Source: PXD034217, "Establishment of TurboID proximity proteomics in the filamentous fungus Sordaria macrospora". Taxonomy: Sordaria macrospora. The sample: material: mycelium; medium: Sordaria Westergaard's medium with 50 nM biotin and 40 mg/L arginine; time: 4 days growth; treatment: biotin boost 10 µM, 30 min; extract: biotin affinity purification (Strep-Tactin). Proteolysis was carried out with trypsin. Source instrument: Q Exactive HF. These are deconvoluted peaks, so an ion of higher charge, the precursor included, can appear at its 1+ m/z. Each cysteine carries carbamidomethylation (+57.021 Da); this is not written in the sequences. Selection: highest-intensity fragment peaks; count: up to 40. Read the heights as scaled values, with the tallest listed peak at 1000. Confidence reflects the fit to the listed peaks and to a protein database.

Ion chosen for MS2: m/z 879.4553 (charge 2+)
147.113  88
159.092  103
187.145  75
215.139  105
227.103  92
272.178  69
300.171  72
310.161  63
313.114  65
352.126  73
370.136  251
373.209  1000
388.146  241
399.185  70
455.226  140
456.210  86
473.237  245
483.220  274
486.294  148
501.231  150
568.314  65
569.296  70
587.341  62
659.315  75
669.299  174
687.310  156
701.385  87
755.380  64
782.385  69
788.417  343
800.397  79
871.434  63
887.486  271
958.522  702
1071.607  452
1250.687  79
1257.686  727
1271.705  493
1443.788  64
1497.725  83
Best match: DGTGGIWIAVSNTLPEK (99%)
Modified residues: none
Error: -2.0 ppm
Intensity explained: 82%
Bond coverage: 11 of 16
From protein: Amine oxidase domain-containing protein (SMACR_02507, A0A8S8ZV60)
Precursor neutral mass: 1756.896 Da
Residues whose order the peaks leave open: D1-G5, P15-E16
Fragment ions:
| m/z | ion |
|---|---|
| 147.11 | y1 |
| 373.21 | y3 |
| 486.29 | y4 |
| 587.34 | y5 |
| 701.39 | y6 |
| 788.42 | y7 |
| 887.49 | y8 |
| 958.52 | y9 |
| 1071.61 | y10 |
| 1257.69 | y11 |
| 388.15 | b5 |
| 501.23 | b6 |
| 687.31 | b7 |
| 800.40 | b8 |
| 871.43 | b9 |
| 313.11 | b4-H2O |
| 370.14 | b5-H2O |
| 483.22 | b6-H2O |
| 669.30 | b7-H2O |
| 782.39 | b8-H2O |
| 473.24 | a6 |
| 659.32 | a7 |
| 187.15 | internal TL-CO |
| 215.14 | internal TL |
| 227.10 | internal PE |
| 272.18 | internal IW-CO |
| 300.17 | internal IW |
| 159.09 | imm. W |